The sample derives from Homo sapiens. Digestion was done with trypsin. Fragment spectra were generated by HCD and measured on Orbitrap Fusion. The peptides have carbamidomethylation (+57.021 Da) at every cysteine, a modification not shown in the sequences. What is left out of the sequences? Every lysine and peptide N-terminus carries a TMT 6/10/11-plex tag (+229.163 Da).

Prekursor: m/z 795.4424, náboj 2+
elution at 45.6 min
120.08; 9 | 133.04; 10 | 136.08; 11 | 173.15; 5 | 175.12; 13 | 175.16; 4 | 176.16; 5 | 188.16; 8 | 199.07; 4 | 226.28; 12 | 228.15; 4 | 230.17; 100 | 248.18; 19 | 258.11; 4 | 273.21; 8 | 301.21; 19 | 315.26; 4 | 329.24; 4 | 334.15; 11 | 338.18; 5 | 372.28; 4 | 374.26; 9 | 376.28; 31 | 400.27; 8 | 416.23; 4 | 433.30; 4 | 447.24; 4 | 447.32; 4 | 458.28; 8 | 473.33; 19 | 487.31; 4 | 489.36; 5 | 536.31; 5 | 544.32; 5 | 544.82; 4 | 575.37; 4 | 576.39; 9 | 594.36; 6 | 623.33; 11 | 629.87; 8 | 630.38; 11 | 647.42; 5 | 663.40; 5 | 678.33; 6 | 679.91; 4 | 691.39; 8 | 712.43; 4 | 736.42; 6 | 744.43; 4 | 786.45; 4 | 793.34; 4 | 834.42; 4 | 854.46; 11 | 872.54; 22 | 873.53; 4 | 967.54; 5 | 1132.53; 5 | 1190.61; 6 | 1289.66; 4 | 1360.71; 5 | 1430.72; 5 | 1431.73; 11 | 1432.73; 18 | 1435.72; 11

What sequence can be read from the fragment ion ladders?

At charge 2+, a precursor m/z of 795.4424 gives a neutral mass of 1588.870 Da.

The y ions, taken from the C-terminus, build up from water plus a proton (19.018):
y1 376.28: +357.26 = K(+229.16)
y2 536.31: +160.03 = C(+57.02)
y3 623.33: +87.02 = S
y4 736.42: +113.09 = L/I
y? 1190.61: +454.19 = residues not identified by this step
y? 1289.66: +99.05 = V
Subtracting the last y ion from MH+: 300.22 = A with the terminal +229.16

The b series is read from the N-terminus and starts from a proton (1.007):
b1 301.21: +300.20 = A with the terminal +229.16
b2 400.27: +99.06 = V
b3 487.31: +87.04 = S
b4 544.32: +57.01 = G
b5 691.39: +147.07 = F
b6 854.46: +163.07 = Y
b7 967.54: +113.08 = L/I
Remainder from the last b ion to MH+ minus water: 604.33 = residues not identified by this step

We match the spectrum to AVSGFYISCK, calculated mass 1588.869 Da. Caveat: nothing in these steps tells L from I.

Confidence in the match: 0.99
Fragment ions: 120.08: immonium F | 133.04: immonium C(cam) | 136.08: immonium Y | 230.17: cleaved tag | 273.21: a1 | 301.21: b1 | 372.28: a2 | 376.28: y1 | 400.27: b2 | 487.31: b3 | 536.31: y2 | 544.32: b4 | 623.33: y3 | 663.40: a5 | 691.39: b5 | 736.42: y4 | 854.46: b6 | 967.54: b7 | 1190.61: y8 | 1289.66: y9